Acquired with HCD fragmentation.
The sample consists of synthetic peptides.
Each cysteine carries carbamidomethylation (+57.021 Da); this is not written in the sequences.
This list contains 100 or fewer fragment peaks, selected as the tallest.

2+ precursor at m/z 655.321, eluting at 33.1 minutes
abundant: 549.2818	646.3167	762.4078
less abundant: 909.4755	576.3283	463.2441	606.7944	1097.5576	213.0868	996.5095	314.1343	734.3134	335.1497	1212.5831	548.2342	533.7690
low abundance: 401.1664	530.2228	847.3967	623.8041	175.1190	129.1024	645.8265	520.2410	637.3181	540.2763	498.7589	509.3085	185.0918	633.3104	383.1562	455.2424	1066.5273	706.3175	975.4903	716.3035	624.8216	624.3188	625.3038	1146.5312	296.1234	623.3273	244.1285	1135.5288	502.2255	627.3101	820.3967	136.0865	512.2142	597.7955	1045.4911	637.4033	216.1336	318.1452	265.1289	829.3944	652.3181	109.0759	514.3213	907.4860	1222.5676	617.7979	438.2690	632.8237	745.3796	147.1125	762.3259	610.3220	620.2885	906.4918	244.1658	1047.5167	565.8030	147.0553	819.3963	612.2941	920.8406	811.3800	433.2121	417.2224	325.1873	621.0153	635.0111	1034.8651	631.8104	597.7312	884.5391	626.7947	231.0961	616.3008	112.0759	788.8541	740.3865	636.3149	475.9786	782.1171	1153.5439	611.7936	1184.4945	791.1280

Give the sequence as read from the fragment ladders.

The precursor has m/z 655.321 and charge 2+, which gives a neutral mass of 1308.627 Da.

The y series is read from the C-terminus and starts from water plus a proton (19.018):
y1 175.1190: +156.1012 = R
y2 335.1497: +160.0307 = C(+57.02)
y3 463.2441: +128.0944 = K
y4 576.3283: +113.0842 = L/I
y5 762.4078: +186.0795 = W
y6 909.4755: +147.0677 = F
y7 996.5095: +87.0340 = S
y8 1097.5576: +101.0481 = T
y9 1212.5831: +115.0255 = D
Going from the last y ion to the whole peptide (MH+): 97.05 = P

The b-ion series, read from the N-terminus, with a start of 1.007 (one proton):
b2 213.0868: +212.0795 = a gap (could be D + P, in either order)
b3 314.1343: +101.0475 = T
b4 401.1664: +87.0321 = S
b5 548.2342: +147.0678 = F
b6 734.3134: +186.0792 = W
b7 847.3967: +113.0833 = L/I
b8 975.4903: +128.0936 = K
b9 1135.5288: +160.0385 = C(+57.02)
Mass difference, last b ion to MH+ minus H2O: 156.10 = R

matched_peptide = PDTSFWIKCR; calculated_mass = 1308.628 Da. These steps cannot tell L from I.

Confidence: 99%
Explained peaks: 175.12: y1 | 185.09: a2 | 213.09: b2 | 296.12: b3-H2O | 314.13: b3 | 335.15: y2 | 383.16: b4-H2O | 401.17: b4 | 455.24: y6++ | 463.24: y3 | 498.76: y7++ | 520.24: a5 | 530.22: b5-H2O | 540.28: y8-H2O++ | 548.23: b5 | 549.28: y8++ | 576.33: y4 | 597.80: y9-H2O++ | 606.79: y9++ | 646.32: p-H2O++ | 706.32: a6 | 716.30: b6-H2O | 734.31: b6 | 745.38: y5-NH3 | 762.41: y5 | 829.39: b7-H2O | 847.40: b7 | 909.48: y6 | 975.49: b8 | 996.51: y7 | 1097.56: y8 | 1135.53: b9 | 1212.58: y9